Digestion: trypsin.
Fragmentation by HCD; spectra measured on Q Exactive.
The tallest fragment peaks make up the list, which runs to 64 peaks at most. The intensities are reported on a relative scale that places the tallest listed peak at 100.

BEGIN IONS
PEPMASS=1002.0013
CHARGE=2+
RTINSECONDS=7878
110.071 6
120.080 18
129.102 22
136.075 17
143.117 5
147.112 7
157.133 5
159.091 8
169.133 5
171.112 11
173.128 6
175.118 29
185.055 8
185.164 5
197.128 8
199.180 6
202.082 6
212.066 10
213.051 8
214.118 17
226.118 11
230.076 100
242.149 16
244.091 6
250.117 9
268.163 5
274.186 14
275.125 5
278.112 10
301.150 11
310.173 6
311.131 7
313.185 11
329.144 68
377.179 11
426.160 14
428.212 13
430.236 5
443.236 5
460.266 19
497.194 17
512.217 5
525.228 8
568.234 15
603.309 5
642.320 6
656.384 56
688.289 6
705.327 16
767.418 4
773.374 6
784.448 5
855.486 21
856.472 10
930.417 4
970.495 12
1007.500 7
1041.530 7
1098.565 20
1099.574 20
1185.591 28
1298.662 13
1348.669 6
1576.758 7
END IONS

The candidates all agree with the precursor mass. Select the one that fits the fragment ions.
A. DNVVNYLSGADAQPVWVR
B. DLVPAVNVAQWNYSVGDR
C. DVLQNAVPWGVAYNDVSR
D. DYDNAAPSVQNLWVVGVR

Result: A, DNVVNYLSGADAQPVWVR.

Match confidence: 99%
Explained peaks: y1 = 175.12; y2 = 274.19; y3 = 460.27; y5 = 656.38; y6 = 784.45; y7 = 855.49; y8 = 970.50; y9 = 1041.53; y10 = 1098.57; y11 = 1185.59; y12 = 1298.66; b2 = 230.08; b3 = 329.14; b4 = 428.21; b6 = 705.33; y3-17 = 443.24; y6-17 = 767.42; b2-18 = 212.07; b2-17 = 213.05; b3-18 = 311.13; b5-17 = 525.23; b6-17 = 688.29; a2 = 202.08; a3 = 301.15; int(PV-28) = 169.13; int(PV) = 197.13; int(NV) = 214.12; int(QP) = 226.12; int(GAD) = 244.09; int(NY-28) = 250.12; int(NY) = 278.11; int(NVV) = 313.19; int(VNY) = 377.18; imm. Y = 136.08; imm. W = 159.09; y10 13C = 1099.57